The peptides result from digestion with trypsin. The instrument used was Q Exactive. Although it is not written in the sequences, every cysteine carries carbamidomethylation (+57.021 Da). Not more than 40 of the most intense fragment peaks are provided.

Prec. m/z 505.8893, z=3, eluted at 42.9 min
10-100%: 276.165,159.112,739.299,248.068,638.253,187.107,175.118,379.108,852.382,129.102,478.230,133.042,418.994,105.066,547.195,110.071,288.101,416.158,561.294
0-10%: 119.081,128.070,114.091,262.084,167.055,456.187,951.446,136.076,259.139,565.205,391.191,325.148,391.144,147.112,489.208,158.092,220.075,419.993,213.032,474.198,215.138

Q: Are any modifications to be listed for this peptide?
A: Negative.

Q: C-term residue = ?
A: Arginine, i.e. R.

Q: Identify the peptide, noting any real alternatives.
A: SVSCMVITCSDTR (99%)

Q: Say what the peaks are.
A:
175.118 → y1
276.165 → y2
391.191 → y3
638.253 → y5
739.299 → y6
852.382 → y7
951.446 → y8
187.107 → b2
565.205 → b5
158.092 → y1-17
259.139 → y2-17
416.158 → b4-18
547.195 → b5-18
159.112 → a2
215.138 → IT internal
220.075 → SC-28 internal
248.068 → SC internal
262.084 → TC internal
379.108 → SCM internal
391.144 → CMV internal
133.042 → immonium C(cam)

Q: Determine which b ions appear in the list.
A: b2 and b5.

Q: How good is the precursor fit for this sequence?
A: We calculate m/z 505.8915, so the error is -4.4 ppm.

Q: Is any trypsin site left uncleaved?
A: Zero missed sites.